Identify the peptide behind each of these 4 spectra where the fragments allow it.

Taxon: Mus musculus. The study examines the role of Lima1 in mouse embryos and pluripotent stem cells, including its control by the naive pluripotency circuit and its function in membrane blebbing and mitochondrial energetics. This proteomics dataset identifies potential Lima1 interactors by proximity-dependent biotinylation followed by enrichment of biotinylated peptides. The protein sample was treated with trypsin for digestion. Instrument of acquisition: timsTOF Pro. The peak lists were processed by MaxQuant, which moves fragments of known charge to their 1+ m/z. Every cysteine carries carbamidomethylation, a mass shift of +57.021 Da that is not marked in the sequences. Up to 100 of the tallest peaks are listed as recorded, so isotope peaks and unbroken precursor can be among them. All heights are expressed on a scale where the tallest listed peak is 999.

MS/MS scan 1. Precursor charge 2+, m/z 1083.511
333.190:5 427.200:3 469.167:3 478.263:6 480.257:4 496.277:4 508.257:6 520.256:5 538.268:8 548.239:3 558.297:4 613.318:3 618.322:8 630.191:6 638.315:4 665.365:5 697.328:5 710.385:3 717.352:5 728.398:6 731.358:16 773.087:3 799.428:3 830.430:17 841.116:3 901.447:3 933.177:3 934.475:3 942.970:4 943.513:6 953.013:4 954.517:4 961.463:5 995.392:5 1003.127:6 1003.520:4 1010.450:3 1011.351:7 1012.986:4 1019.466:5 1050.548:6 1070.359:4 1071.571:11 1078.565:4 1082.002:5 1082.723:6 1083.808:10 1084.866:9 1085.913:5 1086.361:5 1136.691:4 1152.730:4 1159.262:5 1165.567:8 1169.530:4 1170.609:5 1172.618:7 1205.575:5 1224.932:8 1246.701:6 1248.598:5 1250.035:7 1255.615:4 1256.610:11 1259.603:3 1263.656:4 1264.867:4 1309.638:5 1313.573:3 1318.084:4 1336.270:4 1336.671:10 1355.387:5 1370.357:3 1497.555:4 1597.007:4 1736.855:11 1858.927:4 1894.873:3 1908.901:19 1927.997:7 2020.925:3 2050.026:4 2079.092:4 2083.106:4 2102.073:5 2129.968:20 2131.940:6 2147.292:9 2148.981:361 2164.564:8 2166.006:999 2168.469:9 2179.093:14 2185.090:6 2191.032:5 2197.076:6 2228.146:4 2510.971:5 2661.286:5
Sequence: QEGDGCSFITQLVNHFWK
Confidence: 90%
Other possibilities: none found
Calculated monoisotopic mass: 2165.0000 Da | Measured neutral mass: 2165.007 Da
Labelled peaks: y2 333.190, b5-H2O 469.167, y3 480.257, y5 731.358, y6 830.430, y7 943.513, b17++ 1010.450, y17++ 1019.466, y8 1071.571, y9 1172.618, y14 1736.855, y16 1908.901, y17-NH3 2020.925, p 2166.006

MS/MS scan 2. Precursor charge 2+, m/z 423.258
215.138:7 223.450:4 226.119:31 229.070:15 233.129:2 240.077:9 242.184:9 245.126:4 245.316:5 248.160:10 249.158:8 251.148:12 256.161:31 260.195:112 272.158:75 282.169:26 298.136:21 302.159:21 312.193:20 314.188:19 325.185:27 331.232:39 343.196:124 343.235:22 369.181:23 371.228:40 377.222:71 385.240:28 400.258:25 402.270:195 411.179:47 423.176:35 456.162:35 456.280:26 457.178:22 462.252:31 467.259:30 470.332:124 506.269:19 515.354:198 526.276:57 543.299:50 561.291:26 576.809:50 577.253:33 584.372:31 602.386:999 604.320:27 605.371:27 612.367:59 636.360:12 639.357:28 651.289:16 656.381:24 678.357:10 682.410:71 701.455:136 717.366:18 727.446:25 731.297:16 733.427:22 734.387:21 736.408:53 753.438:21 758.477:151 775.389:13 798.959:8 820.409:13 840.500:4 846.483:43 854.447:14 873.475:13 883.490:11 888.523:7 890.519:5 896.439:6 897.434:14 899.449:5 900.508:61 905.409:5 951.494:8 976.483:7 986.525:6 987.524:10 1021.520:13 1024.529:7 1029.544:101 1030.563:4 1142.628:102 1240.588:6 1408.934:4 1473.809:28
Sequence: SGVSLAALK
Confidence: 99%
Other possibilities: none found
Calculated monoisotopic mass: 844.5018 Da | Measured neutral mass: 844.501 Da
Labelled peaks: b3-H2O 226.119, y2-H2O 242.184, y2 260.195, SLA internal 272.158, y3 331.232, SLAA internal 343.196, y8-NH3++ 371.228, y4-NH3 385.240, y4 402.270, y5 515.354, y6-H2O 584.372, y6 602.386, y7 701.455, y8 758.477

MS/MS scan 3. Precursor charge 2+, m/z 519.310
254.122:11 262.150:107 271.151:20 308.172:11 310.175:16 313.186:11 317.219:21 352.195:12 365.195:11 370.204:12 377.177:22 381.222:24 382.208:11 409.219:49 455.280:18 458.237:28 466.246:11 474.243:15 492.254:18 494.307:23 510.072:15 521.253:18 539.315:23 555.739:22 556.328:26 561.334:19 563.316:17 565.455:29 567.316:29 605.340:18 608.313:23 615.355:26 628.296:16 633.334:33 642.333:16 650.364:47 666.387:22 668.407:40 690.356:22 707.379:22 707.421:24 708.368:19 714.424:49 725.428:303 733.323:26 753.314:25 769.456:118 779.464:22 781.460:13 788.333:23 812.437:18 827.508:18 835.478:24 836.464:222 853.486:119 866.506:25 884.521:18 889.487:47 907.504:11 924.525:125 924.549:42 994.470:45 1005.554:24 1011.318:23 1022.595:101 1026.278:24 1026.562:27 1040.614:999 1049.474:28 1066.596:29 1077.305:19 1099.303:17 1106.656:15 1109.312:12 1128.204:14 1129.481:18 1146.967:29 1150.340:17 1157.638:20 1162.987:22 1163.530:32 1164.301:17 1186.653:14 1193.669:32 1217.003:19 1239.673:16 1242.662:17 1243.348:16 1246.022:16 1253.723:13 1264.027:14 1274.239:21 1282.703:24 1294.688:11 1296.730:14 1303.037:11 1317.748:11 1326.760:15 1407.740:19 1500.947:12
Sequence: LAQGLTHLGK
Confidence: 80%
Other possibilities: none of these (prob. 20%)
Measured neutral mass: 1036.605 Da
Labelled peaks: HLG internal 308.172, b3 313.186, y3 317.219, b4-H2O 352.195, b4 370.204, GLTH internal 409.219, b6-NH3 567.316, y6 668.407, y7-H2O 707.421, y7 725.428, y8-H2O 835.478, y8-NH3 836.464, y8 853.486, y9-NH3 907.504, y9 924.525

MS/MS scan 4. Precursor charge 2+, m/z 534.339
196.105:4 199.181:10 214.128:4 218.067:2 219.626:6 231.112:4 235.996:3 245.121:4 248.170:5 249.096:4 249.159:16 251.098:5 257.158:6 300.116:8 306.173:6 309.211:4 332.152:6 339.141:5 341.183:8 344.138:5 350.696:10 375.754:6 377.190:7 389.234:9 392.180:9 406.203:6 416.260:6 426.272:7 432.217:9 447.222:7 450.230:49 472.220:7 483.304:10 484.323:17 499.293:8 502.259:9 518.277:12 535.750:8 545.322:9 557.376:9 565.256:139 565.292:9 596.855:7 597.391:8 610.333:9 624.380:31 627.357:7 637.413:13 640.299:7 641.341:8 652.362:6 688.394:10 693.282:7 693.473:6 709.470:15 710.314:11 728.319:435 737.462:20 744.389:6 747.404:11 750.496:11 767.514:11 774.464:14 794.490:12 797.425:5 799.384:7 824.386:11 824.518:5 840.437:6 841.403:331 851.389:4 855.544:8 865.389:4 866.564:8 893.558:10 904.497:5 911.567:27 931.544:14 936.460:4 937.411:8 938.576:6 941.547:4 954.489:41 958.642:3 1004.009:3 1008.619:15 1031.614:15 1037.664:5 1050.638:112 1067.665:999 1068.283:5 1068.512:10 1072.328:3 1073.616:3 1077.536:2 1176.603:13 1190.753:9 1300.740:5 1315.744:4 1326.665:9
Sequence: RGSPLLIGVR
Confidence: 90%
Other possibilities: none found
Calculated monoisotopic mass: 1066.6611 Da | Measured neutral mass: 1066.663 Da
Labelled peaks: b2 214.128, y2-NH3 257.158, y7-NH3++ 375.754, b8-NH3++ 389.234, y5 557.376, b6 624.380, a7 709.470, b7 737.462, y7-NH3 750.496, y7 767.514, b8 794.490, b9 893.558, y9 911.567, p 1067.665